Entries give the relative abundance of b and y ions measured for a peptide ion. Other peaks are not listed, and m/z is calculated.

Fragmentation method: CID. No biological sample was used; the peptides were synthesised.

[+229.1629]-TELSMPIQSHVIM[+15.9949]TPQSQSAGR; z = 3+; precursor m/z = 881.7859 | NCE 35
```text
mz:390.210 ab:2 (y_4)
mz:460.260 ab:7 (b_2)
mz:518.268 ab:2 (y_5)
mz:539.751 ab:2 (y_10^2+)
mz:573.345 ab:5 (b_3)
mz:596.293 ab:2 (y_11^2+)
mz:605.300 ab:7 (y_6)
mz:645.827 ab:2 (y_12^2+)
mz:660.377 ab:14 (b_4)
mz:677.355 ab:67 (b_10^2+)
mz:714.357 ab:9 (y_13^2+)
mz:726.890 ab:100 (b_11^2+)
mz:733.359 ab:5 (y_7)
mz:757.873 ab:33 (y_14^2+)
mz:783.432 ab:60 (b_12^2+)
mz:791.417 ab:37 (b_5)
mz:821.902 ab:7 (y_15^2+)
mz:830.411 ab:56 (y_8)
mz:856.949 ab:26 (b_13^2+)
mz:888.470 ab:7 (b_6)
mz:907.473 ab:9 (b_14^2+)
mz:926.970 ab:9 (y_17^2+)
mz:931.459 ab:37 (y_9)
mz:956.000 ab:2 (b_15^2+)
mz:992.491 ab:2 (y_18^2+)
mz:1001.554 ab:16 (b_7)
mz:1020.029 ab:7 (b_16^2+)
mz:1036.007 ab:5 (y_19^2+)
mz:1078.495 ab:37 (y_10)
mz:1092.549 ab:14 (y_20^2+)
mz:1127.574 ab:35 (b_18^2+)
mz:1129.612 ab:33 (b_8)
mz:1191.579 ab:70 (y_11)
mz:1206.609 ab:7 (b_20^2+)
mz:1216.645 ab:30 (b_9)
mz:1235.119 ab:9 (b_21^2+)
mz:1290.647 ab:19 (y_12)
mz:1427.706 ab:2 (y_13)
mz:1514.738 ab:5 (y_14)
```

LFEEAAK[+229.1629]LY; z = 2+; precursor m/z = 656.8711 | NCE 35
```text
mz:261.160 ab:2 (b_2)
mz:295.165 ab:11 (y_2)
mz:390.202 ab:2 (b_3)
mz:509.792 ab:80 (b_7^2+)
mz:519.245 ab:5 (b_4)
mz:526.795 ab:7 (y_7^2+)
mz:566.334 ab:100 (b_8^2+)
mz:590.282 ab:7 (b_5)
mz:600.329 ab:2 (y_8^2+)
mz:652.423 ab:6 (y_3)
mz:723.460 ab:12 (y_4)
mz:794.497 ab:7 (y_5)
mz:923.540 ab:5 (y_6)
mz:1018.577 ab:22 (b_7)
mz:1052.583 ab:3 (y_7)
```

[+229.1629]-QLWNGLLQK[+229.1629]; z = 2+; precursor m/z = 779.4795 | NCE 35
```text
mz:358.229 ab:53 (b_1)
mz:376.276 ab:100 (y_1)
mz:471.313 ab:47 (b_2)
mz:504.334 ab:42 (y_2)
mz:544.327 ab:5 (y_7^2+)
mz:600.869 ab:11 (y_8^2+)
mz:617.418 ab:42 (y_3)
mz:657.392 ab:47 (b_3)
mz:730.502 ab:63 (y_4)
mz:787.524 ab:26 (y_5)
mz:828.457 ab:16 (b_5)
mz:901.567 ab:53 (y_6)
mz:941.541 ab:32 (b_6)
mz:1054.625 ab:32 (b_7)
mz:1087.646 ab:68 (y_7)
mz:1182.683 ab:47 (b_8)
mz:1200.730 ab:58 (y_8)
```

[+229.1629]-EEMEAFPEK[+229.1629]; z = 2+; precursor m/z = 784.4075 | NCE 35
```text
mz:359.213 ab:13 (b_1)
mz:375.223 ab:2 (y_4^2+)
mz:376.276 ab:29 (y_1)
mz:488.255 ab:24 (b_2)
mz:505.318 ab:4 (y_2)
mz:602.371 ab:100 (y_3)
mz:619.296 ab:15 (b_3)
mz:748.339 ab:46 (b_4)
mz:749.440 ab:42 (y_4)
mz:819.376 ab:56 (b_5)
mz:820.477 ab:39 (y_5)
mz:949.519 ab:15 (y_6)
mz:966.444 ab:82 (b_6)
mz:1063.497 ab:2 (b_7)
mz:1080.560 ab:23 (y_7)
mz:1192.539 ab:19 (b_8)
mz:1209.602 ab:15 (y_8)
```

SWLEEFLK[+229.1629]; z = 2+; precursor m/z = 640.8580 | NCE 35
```text
mz:274.119 ab:13 (b_2)
mz:376.276 ab:100 (y_1)
mz:383.239 ab:1 (y_4^2+)
mz:387.203 ab:10 (b_3)
mz:447.760 ab:2 (y_5^2+)
mz:489.360 ab:62 (y_2)
mz:504.302 ab:16 (y_6^2+)
mz:516.245 ab:11 (b_4)
mz:597.342 ab:6 (y_7^2+)
mz:636.428 ab:4 (y_3)
mz:645.288 ab:2 (b_5)
mz:765.471 ab:28 (y_4)
mz:792.356 ab:29 (b_6)
mz:894.513 ab:24 (y_5)
mz:905.440 ab:37 (b_7)
mz:1007.597 ab:13 (y_6)
```

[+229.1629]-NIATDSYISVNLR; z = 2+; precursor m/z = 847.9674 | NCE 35
```text
mz:288.203 ab:2 (y_2)
mz:344.213 ab:24 (b_1)
mz:402.246 ab:2 (y_3)
mz:432.751 ab:2 (y_7^2+)
mz:457.297 ab:27 (b_2)
mz:501.314 ab:4 (y_4)
mz:528.334 ab:18 (b_3)
mz:588.346 ab:18 (y_5)
mz:619.822 ab:7 (y_11^2+)
mz:629.382 ab:9 (b_4)
mz:676.364 ab:11 (y_12^2+)
mz:701.430 ab:16 (y_6)
mz:744.409 ab:100 (b_5)
mz:831.441 ab:18 (b_6)
mz:864.494 ab:7 (y_7)
mz:951.526 ab:100 (y_8)
mz:994.504 ab:20 (b_7)
mz:1066.553 ab:16 (y_9)
mz:1107.588 ab:18 (b_8)
mz:1167.600 ab:27 (y_10)
mz:1194.620 ab:9 (b_9)
mz:1238.638 ab:42 (y_11)
mz:1351.722 ab:13 (y_12)
mz:1407.732 ab:4 (b_11)
mz:1520.816 ab:9 (b_12)
```

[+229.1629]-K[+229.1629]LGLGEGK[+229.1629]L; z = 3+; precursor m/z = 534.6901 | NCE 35
```text
mz:294.218 ab:33 (b_1^2+)
mz:350.760 ab:31 (b_2^2+)
mz:379.270 ab:83 (b_3^2+)
mz:423.268 ab:2 (y_6^2+)
mz:435.812 ab:83 (b_4^2+)
mz:464.323 ab:59 (b_5^2+)
mz:489.360 ab:8 (y_2)
mz:546.381 ab:72 (y_3)
mz:557.355 ab:13 (b_7^2+)
mz:587.428 ab:13 (b_1)
mz:675.424 ab:25 (y_4)
mz:700.512 ab:6 (b_2)
mz:732.445 ab:100 (y_5)
mz:735.984 ab:2 (b_8^2+)
mz:757.534 ab:5 (b_3)
mz:845.529 ab:19 (y_6)
mz:870.618 ab:6 (b_4)
mz:902.551 ab:34 (y_7)
mz:927.639 ab:3 (b_5)
mz:1015.635 ab:23 (y_8)
mz:1056.682 ab:7 (b_6)
mz:1113.703 ab:1 (b_7)
```

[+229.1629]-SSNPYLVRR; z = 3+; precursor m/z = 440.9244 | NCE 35
```text
mz:166.114 ab:1 (y_2^2+)
mz:175.119 ab:43 (y_1)
mz:215.648 ab:2 (y_3^2+)
mz:272.190 ab:8 (y_4^2+)
mz:317.202 ab:5 (b_1)
mz:331.220 ab:7 (y_2)
mz:353.722 ab:81 (y_5^2+)
mz:402.248 ab:32 (y_6^2+)
mz:404.234 ab:11 (b_2)
mz:430.288 ab:36 (y_3)
mz:459.269 ab:8 (y_7^2+)
mz:502.785 ab:5 (y_8^2+)
mz:518.277 ab:94 (b_3)
mz:543.373 ab:27 (y_4)
mz:573.827 ab:100 (b_8^2+)
mz:615.330 ab:2 (b_4)
mz:706.436 ab:5 (y_5)
mz:778.393 ab:11 (b_5)
mz:891.477 ab:5 (b_6)
mz:990.546 ab:4 (b_7)
```

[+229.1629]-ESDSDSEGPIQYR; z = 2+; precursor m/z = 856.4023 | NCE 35
```text
mz:359.213 ab:1 (b_1)
mz:431.725 ab:2 (y_7^2+)
mz:446.245 ab:4 (b_2)
mz:466.241 ab:1 (y_3)
mz:532.754 ab:2 (y_9^2+)
mz:561.272 ab:6 (b_3)
mz:576.270 ab:2 (y_10^2+)
mz:579.325 ab:2 (y_4)
mz:648.304 ab:29 (b_4)
mz:676.378 ab:3 (y_5)
mz:733.399 ab:28 (y_6)
mz:763.331 ab:100 (b_5)
mz:850.363 ab:4 (b_6)
mz:862.442 ab:9 (y_7)
mz:949.474 ab:8 (y_8)
mz:979.405 ab:13 (b_7)
mz:1036.427 ab:7 (b_8)
mz:1064.501 ab:17 (y_9)
mz:1133.480 ab:2 (b_9)
mz:1151.533 ab:5 (y_10)
mz:1246.564 ab:4 (b_10)
mz:1266.560 ab:4 (y_11)
mz:1353.592 ab:2 (y_12)
mz:1374.622 ab:3 (b_11)
mz:1537.686 ab:3 (b_12)
```